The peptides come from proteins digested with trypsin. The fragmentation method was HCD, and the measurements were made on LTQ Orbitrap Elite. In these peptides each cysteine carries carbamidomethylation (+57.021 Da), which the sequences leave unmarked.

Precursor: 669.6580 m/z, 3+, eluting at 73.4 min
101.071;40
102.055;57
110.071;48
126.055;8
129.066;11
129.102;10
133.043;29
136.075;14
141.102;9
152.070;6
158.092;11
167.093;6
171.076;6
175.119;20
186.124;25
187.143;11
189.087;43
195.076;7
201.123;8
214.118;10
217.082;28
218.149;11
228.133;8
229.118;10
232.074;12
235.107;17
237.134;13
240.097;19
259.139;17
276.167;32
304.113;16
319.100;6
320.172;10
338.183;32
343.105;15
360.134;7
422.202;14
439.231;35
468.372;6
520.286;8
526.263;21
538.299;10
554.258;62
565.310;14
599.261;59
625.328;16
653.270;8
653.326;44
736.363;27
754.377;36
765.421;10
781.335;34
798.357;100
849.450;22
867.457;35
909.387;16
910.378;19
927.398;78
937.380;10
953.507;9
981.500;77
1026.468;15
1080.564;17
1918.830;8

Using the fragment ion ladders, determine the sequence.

A neutral mass of 2005.952 Da follows from the precursor at m/z 669.6580 with charge 3+.

The y-ion series, read from the C-terminus, with a start of 19.018 (water plus a proton):
y1 175.119: +156.101 = R
y2 276.167: +101.048 = T
y3 439.231: +163.064 = Y
y4 599.261: +160.030 = C(+57.02)
y6 798.357: +199.096 = a gap that fits A + Q (order open)
y7 927.398: +129.041 = E
y8 1026.468: +99.070 = V
From the last y ion to the intact peptide (MH+): 980.49 = a gap (residues unknown)

b ions in order from the N-terminus, measured from a proton (1.007):
b2 217.082: +216.075 = a gap that fits D + T, or E + S (order open)
b3 304.113: +87.031 = S
b5 554.258: +250.145 = a gap that fits H + L/I (order open)
b6 653.326: +99.068 = V
b7 754.377: +101.051 = T
b8 867.457: +113.080 = L/I
b9 981.500: +114.043 = N
b10 1080.564: +99.064 = V

Result: [216.075]S[250.145]VTLNVE[199.096]CYTR, incomplete where a mass is shown. L = Leu or Ile.

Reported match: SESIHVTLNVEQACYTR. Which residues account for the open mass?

- SE: calculated 216.075, observed 216.075
- IH: calculated 250.143, observed 250.145
- QA: calculated 199.096, observed 199.096
The peptide's calculated mass is 2005.953 Da.

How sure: secure, 99%
Fragment assignments: 101.07 (Imm-Q); 102.06 (Imm-E); 110.07 (Imm-H); 133.04 (Imm-C(cam)); 136.08 (Imm-Y); 158.09 (y1-NH3); 175.12 (y1); 186.12 (int NV-CO); 189.09 (a2); 201.12 (int SI); 214.12 (int NV); 217.08 (b2); 228.13 (int LN); 229.12 (int VE); 232.07 (int AC); 237.13 (int HV); 259.14 (y2-NH3); 276.17 (y2); 304.11 (b3); 320.17 (int SIH-H2O); 338.18 (int SIH); 360.13 (int QAC); 422.20 (y3-NH3); 439.23 (y3); 526.26 (a5); 554.26 (b5); 599.26 (y4); 625.33 (a6); 653.27 (y5-NH3); 653.33 (b6); 736.36 (b7-H2O); 754.38 (b7); 781.34 (y6-NH3); 798.36 (y6); 849.45 (b8-H2O); 867.46 (b8); 909.39 (y7-H2O); 910.38 (y7-NH3); 927.40 (y7); 953.51 (a9); 981.50 (b9); 1026.47 (y8); 1080.56 (b10)